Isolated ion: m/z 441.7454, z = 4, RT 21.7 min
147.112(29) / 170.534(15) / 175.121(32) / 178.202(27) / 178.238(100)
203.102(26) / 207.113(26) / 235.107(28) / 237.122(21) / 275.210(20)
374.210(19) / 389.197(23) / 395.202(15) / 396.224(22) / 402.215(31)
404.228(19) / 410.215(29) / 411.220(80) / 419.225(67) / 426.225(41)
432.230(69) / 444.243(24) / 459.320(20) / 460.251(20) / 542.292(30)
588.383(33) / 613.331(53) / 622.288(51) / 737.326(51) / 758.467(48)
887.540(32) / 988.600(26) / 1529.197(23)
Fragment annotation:
- y1 +K, 147.112
- y2 +K, 275.210
- y4 +AI, 459.320
- y5 +E, 588.383
- y7 +GI, 758.467
- b5, 542.292
- b6 +A, 613.331
Plausible peptides:
1) KGQEVAYTEGIEAIKK (confidence 0.90)
Formula: C78H130N20O26; Calculated mass: 1762.9465 Da; Precursor error: +3.4 ppm; Intensity explained: 20%; Cleavages seen: 7 of 15; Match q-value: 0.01; Protein: Lipoxygenase (lox, J7JU42); Position in protein: 140-155

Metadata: The sample under study is from Pyropia haitanensis. Experimental condition: material: thalli; treatment: hydrated (control). Enzyme: trypsin. Spectra from Orbitrap Fusion Lumos, fragmentation method HCD.